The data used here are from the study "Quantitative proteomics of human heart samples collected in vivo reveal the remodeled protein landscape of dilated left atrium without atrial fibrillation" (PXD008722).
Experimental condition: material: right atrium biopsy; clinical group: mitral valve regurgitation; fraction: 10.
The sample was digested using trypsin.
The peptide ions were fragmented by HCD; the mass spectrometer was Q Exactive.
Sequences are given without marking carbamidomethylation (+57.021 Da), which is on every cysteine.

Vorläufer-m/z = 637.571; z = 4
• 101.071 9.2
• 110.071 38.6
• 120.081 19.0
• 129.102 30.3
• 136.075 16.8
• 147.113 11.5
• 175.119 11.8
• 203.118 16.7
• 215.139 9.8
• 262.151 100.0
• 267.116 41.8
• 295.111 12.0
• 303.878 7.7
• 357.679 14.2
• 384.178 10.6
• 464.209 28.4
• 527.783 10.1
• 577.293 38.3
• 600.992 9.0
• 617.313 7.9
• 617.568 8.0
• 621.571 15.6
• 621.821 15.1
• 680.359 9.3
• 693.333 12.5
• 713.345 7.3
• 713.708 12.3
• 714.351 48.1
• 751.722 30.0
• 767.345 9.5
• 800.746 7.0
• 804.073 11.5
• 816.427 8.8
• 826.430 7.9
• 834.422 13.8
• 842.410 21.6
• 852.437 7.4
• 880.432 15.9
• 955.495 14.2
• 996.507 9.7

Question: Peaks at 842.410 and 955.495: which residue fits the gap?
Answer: The separation is 113.085, consistent with leucine or isoleucine (L/I) at residue mass 113.084.

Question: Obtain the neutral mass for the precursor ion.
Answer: 2546.255 Da, the result of (m/z minus 1.00728) times 4.

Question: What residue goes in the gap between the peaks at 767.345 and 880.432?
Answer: The distance between the peaks is 113.087, which fits the residue mass of leucine or isoleucine (L/I), 113.084.

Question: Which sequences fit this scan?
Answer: M[+15.9949]FNTTRIPGKDTDVLQHLSDSR (99%)

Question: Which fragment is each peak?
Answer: 101.071 is imm Q, 110.071 is imm H, 120.081 is imm F, 175.119 is y1, 262.151 is y2, 267.116 is a2, 295.111 is b2, 357.679 is y6^2+, 384.178 is b6^2+, 464.209 is y4, 527.783 is y9^2+, 577.293 is y5, 621.571 is precursor-CH4SO^4+, 621.821 is precursor-CH4SO^4+ isotope, 693.333 is y12^2+, 713.708 is y19^3+, 714.351 is y6, 751.722 is y20^3+, 767.345 is b6, 800.746 is y21^3+, 834.422 is y15^2+, 842.410 is y7, 852.437 is a7, 880.432 is b7, 955.495 is y8

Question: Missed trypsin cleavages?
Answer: The count is 2, after R6 and K10.

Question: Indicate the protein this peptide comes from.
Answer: Carnitine O-palmitoyltransferase 1, muscle isoform (CPT1B, Q92523), residues 312 to 333.

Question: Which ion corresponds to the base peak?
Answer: The identity of the m/z 262.151 peak is y2: the last 2 residues (SR), charge 1+.

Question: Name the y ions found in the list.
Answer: y1, y2, y4, y5, y6, y7, y8, y9, y12, y15, y19, y20 and y21.